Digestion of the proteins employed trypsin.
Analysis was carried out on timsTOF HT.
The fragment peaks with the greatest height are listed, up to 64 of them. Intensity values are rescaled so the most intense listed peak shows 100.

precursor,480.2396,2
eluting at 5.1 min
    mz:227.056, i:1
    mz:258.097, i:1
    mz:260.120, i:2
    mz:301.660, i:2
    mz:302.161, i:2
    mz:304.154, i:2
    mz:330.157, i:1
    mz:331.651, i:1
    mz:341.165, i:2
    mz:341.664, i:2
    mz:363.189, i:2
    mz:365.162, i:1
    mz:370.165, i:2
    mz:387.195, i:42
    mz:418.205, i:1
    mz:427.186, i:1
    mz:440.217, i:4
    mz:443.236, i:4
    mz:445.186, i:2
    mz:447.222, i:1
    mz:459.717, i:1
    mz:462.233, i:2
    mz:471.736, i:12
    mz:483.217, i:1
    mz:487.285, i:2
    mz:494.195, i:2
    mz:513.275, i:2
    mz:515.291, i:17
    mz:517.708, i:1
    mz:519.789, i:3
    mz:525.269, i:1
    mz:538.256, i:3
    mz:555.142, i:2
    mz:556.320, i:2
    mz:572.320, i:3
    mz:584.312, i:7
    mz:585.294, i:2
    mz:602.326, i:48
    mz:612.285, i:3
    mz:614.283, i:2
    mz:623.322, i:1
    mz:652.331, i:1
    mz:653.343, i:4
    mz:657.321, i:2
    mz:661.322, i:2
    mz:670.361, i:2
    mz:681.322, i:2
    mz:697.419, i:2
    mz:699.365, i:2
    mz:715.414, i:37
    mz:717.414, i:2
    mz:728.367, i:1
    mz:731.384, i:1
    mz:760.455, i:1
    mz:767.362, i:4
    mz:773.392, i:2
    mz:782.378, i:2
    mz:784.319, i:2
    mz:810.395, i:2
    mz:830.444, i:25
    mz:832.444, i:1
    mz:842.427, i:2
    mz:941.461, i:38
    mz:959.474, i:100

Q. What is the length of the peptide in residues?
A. 8 residues in total.

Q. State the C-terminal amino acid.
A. R, arginine.

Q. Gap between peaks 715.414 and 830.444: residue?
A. The difference is 115.030, which corresponds to aspartate (D), residue mass 115.027.

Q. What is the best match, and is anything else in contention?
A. EDLSKPDR (confident)

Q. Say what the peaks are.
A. 959.474 prec, 602.326 y5, 387.195 y3, 715.414 y6, 830.444 y7, 515.291 y4, 471.736 prec-NH3^2, 584.312 y5-H2O, 767.362 b7-H2O, 370.165 y3-NH3, 445.186 b4, 585.294 y5-NH3, 427.186 b4-H2O, 652.331 b6-H2O

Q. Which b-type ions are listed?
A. b4.

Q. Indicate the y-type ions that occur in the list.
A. y3, y4, y5, y6 and y7.

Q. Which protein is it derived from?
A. Fibrinogen gamma chain (FGG, A0A8D1JIK3), residues 98 to 105; it is shared, with other genes numbering 2.